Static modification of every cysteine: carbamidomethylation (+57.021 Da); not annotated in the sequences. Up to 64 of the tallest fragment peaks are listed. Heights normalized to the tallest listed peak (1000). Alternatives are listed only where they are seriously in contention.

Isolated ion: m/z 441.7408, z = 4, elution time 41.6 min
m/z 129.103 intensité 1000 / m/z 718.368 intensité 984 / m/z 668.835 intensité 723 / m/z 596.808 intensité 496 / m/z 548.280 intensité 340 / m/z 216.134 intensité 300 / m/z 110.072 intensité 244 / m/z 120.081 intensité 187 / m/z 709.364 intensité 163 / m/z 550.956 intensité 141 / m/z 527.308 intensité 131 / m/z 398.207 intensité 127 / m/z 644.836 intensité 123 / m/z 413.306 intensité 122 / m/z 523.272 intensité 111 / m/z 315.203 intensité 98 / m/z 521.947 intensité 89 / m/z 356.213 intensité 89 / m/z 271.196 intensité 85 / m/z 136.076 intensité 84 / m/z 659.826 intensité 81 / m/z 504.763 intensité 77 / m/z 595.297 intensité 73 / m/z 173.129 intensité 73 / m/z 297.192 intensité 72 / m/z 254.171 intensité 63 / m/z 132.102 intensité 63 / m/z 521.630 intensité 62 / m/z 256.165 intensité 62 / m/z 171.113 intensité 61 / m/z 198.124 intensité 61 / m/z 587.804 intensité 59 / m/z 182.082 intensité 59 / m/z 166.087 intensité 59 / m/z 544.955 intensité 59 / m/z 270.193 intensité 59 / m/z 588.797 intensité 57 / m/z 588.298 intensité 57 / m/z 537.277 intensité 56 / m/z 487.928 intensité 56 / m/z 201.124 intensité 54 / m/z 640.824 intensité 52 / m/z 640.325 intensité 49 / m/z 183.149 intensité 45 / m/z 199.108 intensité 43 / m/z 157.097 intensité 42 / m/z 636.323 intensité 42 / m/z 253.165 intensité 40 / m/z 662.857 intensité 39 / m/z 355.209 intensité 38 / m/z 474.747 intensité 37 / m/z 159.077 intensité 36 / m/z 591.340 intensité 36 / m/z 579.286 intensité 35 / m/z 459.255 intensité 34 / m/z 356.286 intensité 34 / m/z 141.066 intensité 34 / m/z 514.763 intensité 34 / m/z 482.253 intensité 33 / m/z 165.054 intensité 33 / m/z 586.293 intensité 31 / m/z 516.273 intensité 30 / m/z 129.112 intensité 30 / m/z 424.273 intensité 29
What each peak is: 120.08 [F immonium], 129.10 [int VG-CO], 129.11 [R immonium], 157.10 [int VG], 166.09 [y1], 173.13 [a2], 198.12 [int SK-H2O], 201.12 [b2], 216.13 [int SK], 270.19 [int RI], 297.19 [int SKV-H2O], 315.20 [int SKV], 398.21 [y10+++], 504.76 [y8++], 521.95 [y14+++], 537.28 [y4], 548.28 [y9++], 550.96 [y15+++], 587.80 [y10-H2O++], 588.30 [y10-NH3++], 588.80 [y10-NH3++ 13C], 596.81 [y10++], 640.33 [y11++], 640.82 [y11++ 13C], 659.83 [y12-H2O++], 668.84 [y12++], 709.36 [y13-H2O++], 718.37 [y13++]
Rank 1: LSKVGSPSSRIDRTNF (0.99)
Modified residues: none; Theoretical neutral mass: 1762.9326 Da; Mass error: +0.8 ppm; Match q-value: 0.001; Source protein: Acylphosphatase-2 (ACYP2, P14621); Residues: 66-81; Observed mass: 1762.934 Da

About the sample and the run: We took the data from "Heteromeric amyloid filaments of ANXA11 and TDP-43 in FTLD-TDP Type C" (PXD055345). This sample is of Homo sapiens origin. Experimental condition: material: prefrontal cortex, sarkosyl-insoluble filament extract; clinical group: FTLD-TDP type C; extract: sarkosyl-insoluble, chymotrypsin digest; fraction: 4. Protease used: chymotrypsin. For these measurements the instrument was Q Exactive Plus and fragmentation was done by HCD.